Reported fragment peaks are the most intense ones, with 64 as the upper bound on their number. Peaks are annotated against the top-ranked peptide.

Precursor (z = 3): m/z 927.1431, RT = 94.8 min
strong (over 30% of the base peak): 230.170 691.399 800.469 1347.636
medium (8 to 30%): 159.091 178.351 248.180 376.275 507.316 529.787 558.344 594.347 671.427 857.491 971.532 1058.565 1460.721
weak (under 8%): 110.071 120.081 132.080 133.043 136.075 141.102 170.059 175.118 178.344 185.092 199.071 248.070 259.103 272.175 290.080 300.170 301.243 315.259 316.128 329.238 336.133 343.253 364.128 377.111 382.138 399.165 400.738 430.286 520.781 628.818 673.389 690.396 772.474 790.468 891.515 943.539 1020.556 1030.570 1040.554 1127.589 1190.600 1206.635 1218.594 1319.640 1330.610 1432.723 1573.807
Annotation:
ion	m/z
Imm-C(cam)	133.043
Imm-W	159.091
internal PS	185.092
intact tag	230.170
internal SC(cam)	248.070
internal GNS	259.103
internal LW-28	272.175
internal C(cam)E	290.080
internal LW	300.170
a1	301.243
internal WE	316.128
b1	329.238
y1	376.275
internal SC(cam)E	377.111
b2	430.286
y2	507.316
b3	558.344
y3	594.347
b4	671.427
y4-18	673.389
y4	691.399
a5	772.474
y5	790.468
b5	800.469
b6	857.491
y6	891.515
a7	943.539
b7	971.532
y7	1020.556
a8	1030.570
b8-18	1040.554
b8	1058.565
a9	1190.600
y8	1206.635
b9	1218.594
a10	1319.640
b10-17	1330.610
b10	1347.636
a11	1432.723
b11	1460.721
b12	1573.807
Ranked matches:
1) (tmt)-VTQLEGNSC(cam)EILWETVPSMK(tmt) [highly likely]
Chemical formula: C116[13C]8H201N27[15N]2O38S2
Mass error: -9.5 ppm
Matched intensity: 79%
Bonds covered: 19 of 19
Source protein: Fibronectin type III domain-containing protein 3B (FNDC3B, Q53EP0)

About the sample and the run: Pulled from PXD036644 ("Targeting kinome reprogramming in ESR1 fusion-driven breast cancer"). The study covers Homo sapiens and Mus musculus. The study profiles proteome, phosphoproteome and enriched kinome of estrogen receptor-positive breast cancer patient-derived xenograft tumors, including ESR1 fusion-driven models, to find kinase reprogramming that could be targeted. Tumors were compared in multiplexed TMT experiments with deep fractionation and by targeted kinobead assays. Sample conditions: material: patient-derived xenograft tumor; clinical group: ER-positive breast cancer; fraction: 05. Proteolysis: trypsin. The instrument was LTQ Orbitrap, and the fragmentation method was HCD.